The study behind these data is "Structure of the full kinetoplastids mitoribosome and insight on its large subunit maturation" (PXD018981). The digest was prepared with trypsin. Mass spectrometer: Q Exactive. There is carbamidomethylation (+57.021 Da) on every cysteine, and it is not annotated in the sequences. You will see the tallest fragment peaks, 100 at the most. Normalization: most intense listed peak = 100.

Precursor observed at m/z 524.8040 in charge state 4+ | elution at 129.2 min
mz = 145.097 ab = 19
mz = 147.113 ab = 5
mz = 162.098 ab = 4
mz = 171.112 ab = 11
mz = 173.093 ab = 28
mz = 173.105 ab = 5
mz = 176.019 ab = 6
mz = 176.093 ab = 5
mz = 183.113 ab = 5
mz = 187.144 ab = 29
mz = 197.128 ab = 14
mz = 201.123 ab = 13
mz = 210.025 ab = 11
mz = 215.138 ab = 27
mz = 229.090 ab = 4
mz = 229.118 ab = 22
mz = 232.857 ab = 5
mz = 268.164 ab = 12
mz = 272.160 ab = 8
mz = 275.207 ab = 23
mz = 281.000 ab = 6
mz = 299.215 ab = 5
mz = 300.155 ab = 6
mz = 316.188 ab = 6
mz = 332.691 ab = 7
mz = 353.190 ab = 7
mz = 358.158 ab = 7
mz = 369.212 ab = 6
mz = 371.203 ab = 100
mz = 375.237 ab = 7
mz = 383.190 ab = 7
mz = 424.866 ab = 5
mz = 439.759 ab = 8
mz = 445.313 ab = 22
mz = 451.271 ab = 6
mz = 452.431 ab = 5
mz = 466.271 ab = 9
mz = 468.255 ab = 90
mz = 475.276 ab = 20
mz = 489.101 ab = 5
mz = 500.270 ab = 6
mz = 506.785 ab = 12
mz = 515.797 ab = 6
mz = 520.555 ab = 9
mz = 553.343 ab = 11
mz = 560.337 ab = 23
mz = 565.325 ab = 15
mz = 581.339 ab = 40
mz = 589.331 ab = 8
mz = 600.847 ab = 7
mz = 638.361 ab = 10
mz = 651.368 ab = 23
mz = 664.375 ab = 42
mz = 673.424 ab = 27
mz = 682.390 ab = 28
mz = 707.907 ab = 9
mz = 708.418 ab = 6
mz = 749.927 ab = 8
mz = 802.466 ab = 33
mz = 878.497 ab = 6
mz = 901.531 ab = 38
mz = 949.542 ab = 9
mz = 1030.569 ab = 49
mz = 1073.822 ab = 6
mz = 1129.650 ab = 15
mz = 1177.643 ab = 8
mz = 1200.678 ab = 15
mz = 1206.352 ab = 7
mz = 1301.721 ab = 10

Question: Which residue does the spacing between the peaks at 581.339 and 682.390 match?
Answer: The gap is 101.051, which matches threonine (T), residue mass 101.048.

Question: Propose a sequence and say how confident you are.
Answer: RVDPLTLTAVEVEIDGIKK, probability 99%

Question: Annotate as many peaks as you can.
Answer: {"145.097": "int TA-CO", "147.113": "y1", "171.112": "int AV", "173.093": "int TA", "187.144": "int LT-CO", "197.128": "int LT-H2O", "201.123": "int VE-CO", "215.138": "int LT", "229.118": "int VE", "268.164": "y7+++", "272.160": "y5-NH3++", "275.207": "y2", "300.155": "int AVE", "316.188": "int TLT", "332.691": "b6-H2O++", "353.190": "b3-H2O", "358.158": "int EVE", "371.203": "b3", "439.759": "b8-H2O++", "445.313": "y4", "451.271": "y8++", "468.255": "b4", "475.276": "b9-H2O++", "506.785": "y9-H2O++", "515.797": "y9++", "520.555": "precursor-NH3++++", "553.343": "a5", "560.337": "y5", "565.325": "y10++", "581.339": "b5", "589.331": "b11-H2O++", "600.847": "y11++", "651.368": "y12++", "664.375": "b6-H2O", "673.424": "y6", "682.390": "b6", "707.907": "y13++", "749.927": "y14-NH3++", "802.466": "y7", "878.497": "b8-H2O", "901.531": "y8", "949.542": "b9-H2O", "1030.569": "y9", "1129.650": "y10", "1177.643": "b11-H2O", "1200.678": "y11", "1301.721": "y12"}

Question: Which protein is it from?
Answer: Putative MRB1-associated protein (C3747_19g258, A0A2V2XA66, Trypanosoma cruzi), residues 198 to 216 (not unique: other genes encoding it, 2).